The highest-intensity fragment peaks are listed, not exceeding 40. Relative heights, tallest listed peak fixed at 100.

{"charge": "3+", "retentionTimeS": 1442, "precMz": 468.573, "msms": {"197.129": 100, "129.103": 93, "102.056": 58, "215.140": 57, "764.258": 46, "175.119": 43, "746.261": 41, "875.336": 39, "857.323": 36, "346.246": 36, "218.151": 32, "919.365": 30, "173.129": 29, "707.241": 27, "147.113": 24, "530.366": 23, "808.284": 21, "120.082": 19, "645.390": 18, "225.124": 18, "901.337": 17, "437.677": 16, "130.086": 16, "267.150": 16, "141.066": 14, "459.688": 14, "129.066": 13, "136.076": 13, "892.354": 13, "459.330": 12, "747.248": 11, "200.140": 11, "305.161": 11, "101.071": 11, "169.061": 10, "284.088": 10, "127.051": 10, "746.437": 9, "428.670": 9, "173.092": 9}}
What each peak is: 102.056 a1 | 129.103 y1-H2O | 130.086 y1-NH3 | 147.113 y1 | 200.140 y2-H2O | 215.140 a2 | 218.151 y2 | 225.124 b2-H2O | 346.246 y3 | 459.330 y4 | 530.366 y5 | 645.390 y6 | 746.437 y7 | 857.323 b8-NH3
Peptide matches:
  ELEGDNTDAIKAK, confident, 99%
Chemical formula: C58H98N16O24
Theoretical neutral mass: 1402.6940 Da
Matched intensity: 43%
Bonds covered: 7 of 12
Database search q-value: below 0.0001
Measured neutral mass: 1402.697 Da

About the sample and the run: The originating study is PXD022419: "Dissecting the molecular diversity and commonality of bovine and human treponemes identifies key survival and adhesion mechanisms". Experimental condition: material: cell pellet. Digested with trypsin. The instrument in this experiment was Q Exactive.